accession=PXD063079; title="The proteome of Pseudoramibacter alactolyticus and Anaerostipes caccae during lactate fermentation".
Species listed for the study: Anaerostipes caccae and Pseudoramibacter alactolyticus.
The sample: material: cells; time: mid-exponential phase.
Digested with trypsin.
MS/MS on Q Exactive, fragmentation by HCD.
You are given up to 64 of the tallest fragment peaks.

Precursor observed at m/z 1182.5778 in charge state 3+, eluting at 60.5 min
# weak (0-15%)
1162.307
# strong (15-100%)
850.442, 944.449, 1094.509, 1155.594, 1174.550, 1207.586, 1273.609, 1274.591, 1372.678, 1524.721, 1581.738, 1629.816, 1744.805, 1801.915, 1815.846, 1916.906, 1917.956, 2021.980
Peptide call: AKGGVLEC[Carbamidomethyl]ETEVVSGLTAYGPGYIDESMKDLEK - 90%
Modifications: carbamidomethylation on C8 | Precursor mass error: +4.6 ppm | Share of listed intensity explained: 89% | Protein: Formate acetyltransferase (pflB, E6MHQ6) | Location: 60-92 | Taxon: Pseudoramibacter alactolyticus
Ion assignments: 1581.738 y14, 1744.805 y15, 1524.721 y13, 1372.678 b13, 1273.609 b12, 1174.550 b11, 1916.906 y17, 1207.586 y10, 1815.846 y16, 1094.509 y9, 2021.980 b20, 850.442 y7, 1629.816 b16, 1801.915 b18, 944.449 b9